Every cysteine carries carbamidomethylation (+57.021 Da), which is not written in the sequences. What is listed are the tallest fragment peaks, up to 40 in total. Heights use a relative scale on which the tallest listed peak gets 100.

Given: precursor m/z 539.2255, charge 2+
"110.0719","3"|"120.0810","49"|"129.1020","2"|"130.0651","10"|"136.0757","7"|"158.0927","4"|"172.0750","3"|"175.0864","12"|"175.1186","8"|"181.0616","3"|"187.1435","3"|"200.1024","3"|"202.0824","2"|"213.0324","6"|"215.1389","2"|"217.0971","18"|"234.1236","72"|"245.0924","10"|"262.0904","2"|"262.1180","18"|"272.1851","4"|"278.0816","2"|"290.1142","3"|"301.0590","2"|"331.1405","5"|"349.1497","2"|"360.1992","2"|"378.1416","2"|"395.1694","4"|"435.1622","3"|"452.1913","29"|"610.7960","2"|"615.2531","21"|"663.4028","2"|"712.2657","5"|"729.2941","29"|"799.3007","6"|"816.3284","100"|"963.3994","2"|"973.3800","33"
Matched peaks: 175.1186 y1, 395.1694 y3, 452.1913 y4, 615.2531 y5, 729.2941 y6, 816.3284 y7, 963.3994 y8, 262.1180 b2, 349.1497 b3, 158.0927 y1-NH3, 378.1416 y3-NH3, 435.1622 y4-NH3, 712.2657 y6-NH3, 799.3007 y7-NH3, 245.0924 b2-NH3, 331.1405 b3-H2O, 234.1236 a2, 202.0824 SN internal, 278.0816 GGM[+31.9898] internal, 120.0810 imm F, 136.0757 imm Y
First choice: NFSNYGGM[+31.9898]R
Match probability: 85%
Cleavages seen: 7 of 8 | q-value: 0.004 | Neutral mass: 1076.436 Da | Stretches of unproven order: G7-M8

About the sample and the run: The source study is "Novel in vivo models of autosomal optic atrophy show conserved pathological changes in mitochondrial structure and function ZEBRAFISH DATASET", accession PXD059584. Material from Danio rerio was analysed. The sample: material: larval heads. Protein digestion was performed with trypsin. Spectrometer: Q Exactive. Multiply charged fragments may be listed at their singly charged m/z, since the data were charge-deconvoluted.